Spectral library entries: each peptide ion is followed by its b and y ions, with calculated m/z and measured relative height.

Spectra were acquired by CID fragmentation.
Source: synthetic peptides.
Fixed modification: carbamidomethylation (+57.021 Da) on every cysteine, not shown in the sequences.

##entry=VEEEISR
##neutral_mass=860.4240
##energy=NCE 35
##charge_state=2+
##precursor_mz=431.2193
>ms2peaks
[175.1190,0.010] y1
[229.1183,0.460] b2
[262.1510,0.100] y2
[317.1638,0.010] y5^2
[358.1609,0.060] b3
[375.2350,0.080] y3
[381.6851,0.030] y6^2
[487.2035,0.040] b4
[504.2776,0.150] y4
[600.2875,0.030] b5
[633.3203,1.000] y5
[762.3629,0.090] y6

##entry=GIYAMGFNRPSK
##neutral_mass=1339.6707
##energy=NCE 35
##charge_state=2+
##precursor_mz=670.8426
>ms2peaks
[234.1448,0.020] y2
[331.1976,0.140] y3
[334.1761,0.230] b3
[405.2133,0.210] b4
[468.7396,0.140] y8^2
[487.2987,0.080] y4
[504.2582,0.280] y9^2
[505.7475,0.020] b9^2
[536.2537,0.060] b5
[554.2739,0.020] b10^2
[585.7899,0.960] y10^2
[593.2752,0.040] b6
[597.7899,0.030] b11^2
[601.3416,0.200] y5
[642.3319,0.070] y11^2
[740.3436,0.030] b7
[748.4100,0.200] y6
[805.4315,1.000] y7
[854.3865,0.010] b8
[936.4720,0.540] y8
[1007.5091,0.270] y9
[1010.4877,0.300] b9
[1170.5724,0.100] y10
[1194.5724,0.050] b11

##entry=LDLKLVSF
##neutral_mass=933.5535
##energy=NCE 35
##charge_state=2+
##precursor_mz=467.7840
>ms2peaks
[166.0863,0.410] y1
[229.1183,0.470] b2
[253.1183,0.770] y2
[342.2024,0.100] b3
[352.1867,0.060] y3
[353.7285,0.030] y6^2
[385.2445,0.060] b7^2
[411.2420,0.020] y7^2
[583.3813,0.060] b5
[593.3657,0.290] y5
[682.4498,0.820] b6
[706.4498,1.000] y6
[769.4818,0.550] b7
[821.4767,0.150] y7

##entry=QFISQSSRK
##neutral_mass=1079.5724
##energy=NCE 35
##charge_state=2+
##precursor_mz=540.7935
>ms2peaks
[276.1343,0.250] b2
[346.6879,0.250] y6^2
[390.2459,0.250] y3
[403.2299,0.250] y7^2
[467.7407,1.000] b8^2
[477.2780,0.500] y4
[692.3686,1.000] y6
[805.4526,1.000] y7
[934.4741,0.500] b8